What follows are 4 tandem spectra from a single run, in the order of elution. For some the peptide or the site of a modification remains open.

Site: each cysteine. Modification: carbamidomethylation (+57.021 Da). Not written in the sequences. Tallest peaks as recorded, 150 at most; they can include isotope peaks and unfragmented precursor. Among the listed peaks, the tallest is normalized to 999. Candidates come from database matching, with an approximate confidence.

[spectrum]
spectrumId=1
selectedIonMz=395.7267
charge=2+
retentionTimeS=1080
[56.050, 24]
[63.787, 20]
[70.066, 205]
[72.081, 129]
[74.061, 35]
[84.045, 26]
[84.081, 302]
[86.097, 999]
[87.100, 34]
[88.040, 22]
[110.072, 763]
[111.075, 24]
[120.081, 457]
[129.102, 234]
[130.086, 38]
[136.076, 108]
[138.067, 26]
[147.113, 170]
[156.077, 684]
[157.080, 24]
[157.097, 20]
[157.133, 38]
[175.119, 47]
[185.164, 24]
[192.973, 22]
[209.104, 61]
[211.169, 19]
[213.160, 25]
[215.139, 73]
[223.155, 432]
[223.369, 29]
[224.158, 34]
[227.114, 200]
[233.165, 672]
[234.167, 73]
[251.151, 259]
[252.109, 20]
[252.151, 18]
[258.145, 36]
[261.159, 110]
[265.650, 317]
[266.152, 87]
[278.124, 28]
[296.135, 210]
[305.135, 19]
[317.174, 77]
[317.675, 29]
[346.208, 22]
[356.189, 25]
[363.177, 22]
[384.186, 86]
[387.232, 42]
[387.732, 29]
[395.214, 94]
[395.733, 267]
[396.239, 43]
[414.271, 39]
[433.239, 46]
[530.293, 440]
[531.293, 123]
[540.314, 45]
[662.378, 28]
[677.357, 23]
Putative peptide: IFPSAQK (confidence 80%)
Neutral mass: 789.439 Da
Fragment assignments:
70.066,immonium P
84.045,immonium Q-NH3
84.081,immonium K-NH3
86.097,immonium L/I
87.100,immonium L/I 13C
120.081,immonium F
129.102,y1-H2O
130.086,y1-NH3
147.113,y1
233.165,a2
234.167,a2 13C
258.145,y2-NH3
261.159,b2
265.650,y5++
266.152,y5++ 13C
346.208,y3
384.186,int(PSAQ)
433.239,y4
530.293,y5
531.293,y5 13C
677.357,y6

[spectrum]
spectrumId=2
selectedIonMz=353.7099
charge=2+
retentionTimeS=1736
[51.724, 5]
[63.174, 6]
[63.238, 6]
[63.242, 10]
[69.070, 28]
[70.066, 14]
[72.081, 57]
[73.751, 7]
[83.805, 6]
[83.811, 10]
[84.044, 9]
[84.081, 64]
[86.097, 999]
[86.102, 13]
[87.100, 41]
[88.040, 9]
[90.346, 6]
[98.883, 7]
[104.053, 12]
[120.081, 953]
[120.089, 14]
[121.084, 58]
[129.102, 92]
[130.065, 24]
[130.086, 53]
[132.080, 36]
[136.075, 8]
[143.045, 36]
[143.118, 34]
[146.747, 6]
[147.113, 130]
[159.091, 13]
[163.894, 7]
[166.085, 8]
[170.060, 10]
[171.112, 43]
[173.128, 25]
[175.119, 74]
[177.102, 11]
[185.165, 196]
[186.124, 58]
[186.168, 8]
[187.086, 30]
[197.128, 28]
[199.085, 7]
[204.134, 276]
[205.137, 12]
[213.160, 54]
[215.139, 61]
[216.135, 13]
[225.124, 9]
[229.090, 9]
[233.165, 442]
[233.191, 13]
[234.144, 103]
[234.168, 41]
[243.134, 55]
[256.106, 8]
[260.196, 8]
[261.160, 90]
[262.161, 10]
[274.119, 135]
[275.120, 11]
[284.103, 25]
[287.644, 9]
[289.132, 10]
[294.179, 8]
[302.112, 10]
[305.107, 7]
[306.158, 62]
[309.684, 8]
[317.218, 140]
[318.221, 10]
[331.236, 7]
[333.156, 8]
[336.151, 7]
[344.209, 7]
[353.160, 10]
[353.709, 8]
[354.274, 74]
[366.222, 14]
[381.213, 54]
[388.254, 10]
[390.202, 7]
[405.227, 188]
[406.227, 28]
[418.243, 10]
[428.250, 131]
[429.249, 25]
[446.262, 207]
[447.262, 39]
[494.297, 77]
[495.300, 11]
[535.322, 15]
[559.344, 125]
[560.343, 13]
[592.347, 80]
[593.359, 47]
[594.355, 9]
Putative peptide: KSSSIGK (confidence 40%)
Neutral mass: 705.405 Da
Fragment assignments:
84.081,immonium K-NH3
86.097,immonium L/I
87.100,immonium L/I 13C
129.102,y1-H2O
130.086,y1-NH3
147.113,y1
186.124,y2-H2O
187.086,b4-NH3++
204.134,y2
205.137,y2 13C
216.135,b2
317.218,y3
318.221,y3 13C
353.709,parent++
390.202,b4

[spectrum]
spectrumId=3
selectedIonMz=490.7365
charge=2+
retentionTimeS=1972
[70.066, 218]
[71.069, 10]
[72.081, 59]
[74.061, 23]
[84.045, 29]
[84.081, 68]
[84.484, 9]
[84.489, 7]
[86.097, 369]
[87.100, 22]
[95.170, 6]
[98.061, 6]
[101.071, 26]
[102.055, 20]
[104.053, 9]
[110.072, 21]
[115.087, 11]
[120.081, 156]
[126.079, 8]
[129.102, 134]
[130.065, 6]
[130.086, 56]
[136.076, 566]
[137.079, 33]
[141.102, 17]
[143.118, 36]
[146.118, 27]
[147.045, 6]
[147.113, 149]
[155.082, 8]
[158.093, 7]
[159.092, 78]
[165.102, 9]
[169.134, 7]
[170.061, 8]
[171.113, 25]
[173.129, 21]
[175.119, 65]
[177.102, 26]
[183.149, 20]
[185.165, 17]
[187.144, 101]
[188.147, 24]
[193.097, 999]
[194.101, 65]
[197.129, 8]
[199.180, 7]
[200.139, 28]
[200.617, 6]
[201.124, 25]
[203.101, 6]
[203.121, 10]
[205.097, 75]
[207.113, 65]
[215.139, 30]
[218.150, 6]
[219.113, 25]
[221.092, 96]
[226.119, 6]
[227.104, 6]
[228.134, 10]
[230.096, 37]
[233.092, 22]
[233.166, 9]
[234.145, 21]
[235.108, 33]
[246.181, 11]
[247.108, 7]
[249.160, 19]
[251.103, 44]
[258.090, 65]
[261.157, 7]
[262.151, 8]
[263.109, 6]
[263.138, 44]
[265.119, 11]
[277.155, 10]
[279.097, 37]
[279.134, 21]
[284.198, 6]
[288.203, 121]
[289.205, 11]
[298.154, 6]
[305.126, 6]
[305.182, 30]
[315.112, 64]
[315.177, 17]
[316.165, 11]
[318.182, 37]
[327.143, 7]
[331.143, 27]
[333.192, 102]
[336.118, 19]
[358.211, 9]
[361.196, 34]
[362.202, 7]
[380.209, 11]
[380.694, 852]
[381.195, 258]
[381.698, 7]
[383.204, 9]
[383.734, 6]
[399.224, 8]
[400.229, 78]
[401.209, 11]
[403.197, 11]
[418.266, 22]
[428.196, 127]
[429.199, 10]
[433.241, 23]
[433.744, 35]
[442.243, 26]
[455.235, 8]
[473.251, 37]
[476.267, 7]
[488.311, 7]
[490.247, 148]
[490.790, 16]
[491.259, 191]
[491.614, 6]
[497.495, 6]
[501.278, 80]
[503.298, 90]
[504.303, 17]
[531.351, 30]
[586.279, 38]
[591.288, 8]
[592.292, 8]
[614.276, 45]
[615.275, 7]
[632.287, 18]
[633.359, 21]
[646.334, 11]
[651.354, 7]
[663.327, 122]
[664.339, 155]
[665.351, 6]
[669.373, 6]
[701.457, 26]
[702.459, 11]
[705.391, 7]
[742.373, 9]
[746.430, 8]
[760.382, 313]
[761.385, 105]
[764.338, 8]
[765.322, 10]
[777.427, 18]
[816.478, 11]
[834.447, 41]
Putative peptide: GYPCGLWK (confidence 75%)
Neutral mass: 979.458 Da
Fragment assignments:
70.066,immonium P
71.069,immonium P 13C
84.081,immonium K-NH3
86.097,immonium L/I
87.100,immonium L/I 13C
129.102,y1-H2O
130.086,y1-NH3
136.076,immonium Y
137.079,immonium Y 13C
143.118,int(GL-CO)
147.113,y1
159.092,immonium W
171.113,int(GL)
193.097,a2
194.101,a2 13C
221.092,b2
230.096,int(PC-CO)
258.090,int(PC)
315.112,int(PCG)
316.165,y2-NH3
331.143,int(CGL)
333.192,y2
380.694,y6++
381.195,y6++ 13C
381.698,y6++ 13C2
428.196,int(PCGL)
429.199,int(PCGL) 13C
503.298,y4
504.303,y4 13C
614.276,int(PCGLW)
615.275,int(PCGLW) 13C
663.327,y5
760.382,y6
761.385,y6 13C
Apparently also in the isolation window: YDGIILASK, charge 2, m/z 490.28; its peaks: y2 234.145, b2 279.097, y3 305.182, b3 336.118, y4 418.266, y5 531.351, y7 701.457, y8 816.478

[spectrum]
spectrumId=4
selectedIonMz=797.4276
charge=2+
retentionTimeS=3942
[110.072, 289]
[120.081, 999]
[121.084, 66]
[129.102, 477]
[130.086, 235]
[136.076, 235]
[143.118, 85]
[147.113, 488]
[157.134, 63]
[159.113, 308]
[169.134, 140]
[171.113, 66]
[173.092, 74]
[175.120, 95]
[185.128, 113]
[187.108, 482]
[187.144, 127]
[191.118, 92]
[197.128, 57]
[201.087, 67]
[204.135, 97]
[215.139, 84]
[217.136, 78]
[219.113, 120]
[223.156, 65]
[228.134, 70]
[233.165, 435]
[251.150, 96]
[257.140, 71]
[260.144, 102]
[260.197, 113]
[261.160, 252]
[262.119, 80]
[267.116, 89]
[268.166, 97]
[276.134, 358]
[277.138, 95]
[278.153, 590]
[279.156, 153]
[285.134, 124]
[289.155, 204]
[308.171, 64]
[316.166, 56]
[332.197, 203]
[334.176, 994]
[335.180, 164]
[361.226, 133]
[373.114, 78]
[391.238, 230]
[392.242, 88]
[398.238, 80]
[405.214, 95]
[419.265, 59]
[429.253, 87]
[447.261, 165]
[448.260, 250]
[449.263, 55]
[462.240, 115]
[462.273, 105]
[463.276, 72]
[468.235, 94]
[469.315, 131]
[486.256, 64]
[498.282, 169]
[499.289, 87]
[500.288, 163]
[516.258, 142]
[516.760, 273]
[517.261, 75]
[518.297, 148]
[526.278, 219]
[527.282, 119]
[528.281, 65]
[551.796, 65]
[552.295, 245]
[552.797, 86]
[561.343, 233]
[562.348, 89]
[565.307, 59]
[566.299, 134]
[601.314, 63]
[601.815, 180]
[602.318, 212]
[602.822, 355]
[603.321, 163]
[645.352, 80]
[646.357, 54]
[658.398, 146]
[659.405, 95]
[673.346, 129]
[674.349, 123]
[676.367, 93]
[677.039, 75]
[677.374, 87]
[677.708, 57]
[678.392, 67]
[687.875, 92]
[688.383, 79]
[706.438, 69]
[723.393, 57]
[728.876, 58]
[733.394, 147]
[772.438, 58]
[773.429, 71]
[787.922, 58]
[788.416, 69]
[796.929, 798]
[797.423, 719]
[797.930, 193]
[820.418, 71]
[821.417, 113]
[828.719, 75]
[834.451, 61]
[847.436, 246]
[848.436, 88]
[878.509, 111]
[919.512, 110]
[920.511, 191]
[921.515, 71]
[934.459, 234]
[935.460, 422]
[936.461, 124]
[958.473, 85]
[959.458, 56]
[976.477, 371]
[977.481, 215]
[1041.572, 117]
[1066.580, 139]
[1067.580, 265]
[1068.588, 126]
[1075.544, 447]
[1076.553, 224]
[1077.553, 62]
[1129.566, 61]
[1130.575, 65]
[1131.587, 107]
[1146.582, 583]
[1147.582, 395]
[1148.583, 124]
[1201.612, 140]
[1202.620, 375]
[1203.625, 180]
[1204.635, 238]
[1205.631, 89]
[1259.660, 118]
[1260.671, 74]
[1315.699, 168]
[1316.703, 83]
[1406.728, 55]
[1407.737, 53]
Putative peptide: no confident match
Neutral mass: 1592.841 Da
Several fragments fit a peptide of similar m/z: FAGLHFFNPVAIMK, charge 2, m/z 796.43; its peaks: y1 147.113, b2 219.113, b3 276.134, y2 278.153, y3 391.238, y4 462.273, b5 526.278, y5 561.343, y6 658.398, b6 673.346, y7 772.438, b7 820.418, y8 919.512, b8 934.459, y9 1066.580, b10 1130.575, b11 1201.612

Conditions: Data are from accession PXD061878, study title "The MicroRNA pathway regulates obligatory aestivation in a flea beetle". The origin of the sample is Psylliodes chrysocephalus. Experimental condition: material: whole body, adult females (pool of 4). Enzyme used for proteolysis: trypsin. Acquisition details: instrument Q Exactive, fragmentation HCD.